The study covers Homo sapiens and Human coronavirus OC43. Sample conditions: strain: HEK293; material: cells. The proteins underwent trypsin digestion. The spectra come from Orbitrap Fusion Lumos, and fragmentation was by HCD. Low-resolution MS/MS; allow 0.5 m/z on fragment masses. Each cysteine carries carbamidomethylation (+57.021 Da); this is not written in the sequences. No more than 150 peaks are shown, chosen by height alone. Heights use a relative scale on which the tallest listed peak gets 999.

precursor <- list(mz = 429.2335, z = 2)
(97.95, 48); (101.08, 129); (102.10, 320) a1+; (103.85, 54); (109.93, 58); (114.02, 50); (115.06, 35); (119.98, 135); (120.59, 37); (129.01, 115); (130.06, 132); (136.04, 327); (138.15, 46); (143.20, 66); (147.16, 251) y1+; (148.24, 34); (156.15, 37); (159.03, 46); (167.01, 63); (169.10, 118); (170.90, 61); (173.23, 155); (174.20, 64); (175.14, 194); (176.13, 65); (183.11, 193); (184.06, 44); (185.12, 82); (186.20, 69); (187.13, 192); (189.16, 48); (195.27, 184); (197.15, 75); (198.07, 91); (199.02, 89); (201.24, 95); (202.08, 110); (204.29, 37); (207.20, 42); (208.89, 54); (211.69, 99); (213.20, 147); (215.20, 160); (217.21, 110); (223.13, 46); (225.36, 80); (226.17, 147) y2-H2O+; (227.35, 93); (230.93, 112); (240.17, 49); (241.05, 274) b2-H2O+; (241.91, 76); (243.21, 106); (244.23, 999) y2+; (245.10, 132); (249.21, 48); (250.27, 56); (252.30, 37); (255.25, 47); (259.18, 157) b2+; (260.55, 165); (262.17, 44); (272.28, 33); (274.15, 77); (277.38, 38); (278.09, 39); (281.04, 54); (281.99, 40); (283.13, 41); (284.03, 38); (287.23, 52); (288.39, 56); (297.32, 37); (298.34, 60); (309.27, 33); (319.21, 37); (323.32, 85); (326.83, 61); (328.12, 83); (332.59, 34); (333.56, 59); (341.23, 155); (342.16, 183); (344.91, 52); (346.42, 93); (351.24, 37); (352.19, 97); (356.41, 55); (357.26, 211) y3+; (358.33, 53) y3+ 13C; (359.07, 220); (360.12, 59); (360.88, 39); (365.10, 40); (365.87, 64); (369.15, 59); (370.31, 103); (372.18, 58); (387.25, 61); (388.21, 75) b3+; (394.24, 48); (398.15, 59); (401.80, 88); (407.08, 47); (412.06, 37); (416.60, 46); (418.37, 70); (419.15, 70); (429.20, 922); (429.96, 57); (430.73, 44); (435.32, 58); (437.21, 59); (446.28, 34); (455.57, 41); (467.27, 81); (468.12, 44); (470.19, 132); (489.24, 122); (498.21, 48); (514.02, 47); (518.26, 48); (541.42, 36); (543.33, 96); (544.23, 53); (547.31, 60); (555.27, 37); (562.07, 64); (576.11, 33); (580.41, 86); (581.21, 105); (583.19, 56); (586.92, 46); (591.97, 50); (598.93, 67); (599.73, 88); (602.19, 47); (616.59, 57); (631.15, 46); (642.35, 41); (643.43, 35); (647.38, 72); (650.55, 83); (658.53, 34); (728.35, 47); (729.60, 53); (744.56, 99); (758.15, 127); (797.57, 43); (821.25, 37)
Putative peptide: EEELLPK, 95%
Molecular formula: C38H64N8O14
Precursor mass error: -2.0 ppm
Share of listed intensity explained: 18%
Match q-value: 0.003
Taxon: Homo sapiens
Observed mass: 856.452 Da
Residues whose order the peaks leave open: none